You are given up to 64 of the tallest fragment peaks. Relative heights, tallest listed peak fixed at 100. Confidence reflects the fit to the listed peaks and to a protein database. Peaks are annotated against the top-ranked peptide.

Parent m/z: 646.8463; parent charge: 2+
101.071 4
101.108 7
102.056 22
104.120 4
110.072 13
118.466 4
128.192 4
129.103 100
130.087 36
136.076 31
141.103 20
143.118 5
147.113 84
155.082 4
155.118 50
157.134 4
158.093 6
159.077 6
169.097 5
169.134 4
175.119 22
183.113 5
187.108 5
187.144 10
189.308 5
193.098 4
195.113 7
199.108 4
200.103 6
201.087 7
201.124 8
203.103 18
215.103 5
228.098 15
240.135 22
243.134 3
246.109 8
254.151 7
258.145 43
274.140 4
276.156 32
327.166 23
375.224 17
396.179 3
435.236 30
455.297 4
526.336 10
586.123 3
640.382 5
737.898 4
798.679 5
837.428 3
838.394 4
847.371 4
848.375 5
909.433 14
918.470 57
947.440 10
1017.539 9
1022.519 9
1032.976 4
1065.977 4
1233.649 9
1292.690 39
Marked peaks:
147.113: y1 +K
276.156: y2 +E
375.224: y3 +V
838.394: y7
909.433: y8 +A
455.297: b5
526.336: b6 +A
918.470: b9 +GYD(cam)
1017.539: b10 +V
129.103: y1-H2O
130.087: y1-NH3
258.145: y2-H2O
183.113: b2-NH3
101.108: a1
1292.690: precursor
200.103: AAG internal
102.056: imm(E)
136.076: imm(Y)
Sequence: KALAAAGYD(cam)VEK
Est. probability: 0.65
Alternative assignments: -
Precursor neutral mass: 1291.678 Da

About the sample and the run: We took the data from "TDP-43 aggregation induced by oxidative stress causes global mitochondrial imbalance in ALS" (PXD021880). organism=Mus musculus. Enzyme used for proteolysis: trypsin. Instrument of acquisition: Q Exactive HF. The software merged each recognised isotope cluster into one peak at charge 1.